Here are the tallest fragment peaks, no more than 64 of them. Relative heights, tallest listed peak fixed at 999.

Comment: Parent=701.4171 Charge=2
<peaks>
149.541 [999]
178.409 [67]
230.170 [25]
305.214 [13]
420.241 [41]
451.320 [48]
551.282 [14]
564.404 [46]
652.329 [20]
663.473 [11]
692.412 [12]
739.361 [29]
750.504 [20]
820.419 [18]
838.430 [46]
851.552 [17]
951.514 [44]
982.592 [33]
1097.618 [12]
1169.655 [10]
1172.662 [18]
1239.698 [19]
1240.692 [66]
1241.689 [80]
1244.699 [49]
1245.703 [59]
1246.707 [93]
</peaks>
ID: (tmtpro)-DMTSVLK(tmtpro), probability 99%
PTMs: a TMTpro tag on the N-terminus and a TMTpro tag on K7
Share of listed intensity explained: 22%
Bond coverage: 6 of 6
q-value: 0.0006
Protein match: Period circadian protein homolog 1 (PER1, O15534)
Measured neutral mass: 1400.820 Da
Residues whose order the peaks leave open: none
Annotation: {"451.320": "y1", "564.404": "y2", "663.473": "y3", "750.504": "y4", "851.552": "y5", "982.592": "y6", "420.241": "b1", "551.282": "b2", "652.329": "b3", "739.361": "b4", "838.430": "b5", "951.514": "b6", "820.419": "b5-H2O", "692.412": "parent-H2O^2", "305.214": "tag ion"}

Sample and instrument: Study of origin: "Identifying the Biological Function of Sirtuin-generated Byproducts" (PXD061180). The biological material was derived from Homo sapiens. Experimental condition: strain: HCT116; material: cell lysate; extract: soluble fraction after 48-58 °C heat gradient; multiplexed treatments: water control, O-acetyl-ADP-ribose, ADP-ribose, nicotinamide, NAD, AMP (1 mM each). Digest: trypsin. Acquisition details: instrument Orbitrap Fusion Lumos, fragmentation HCD.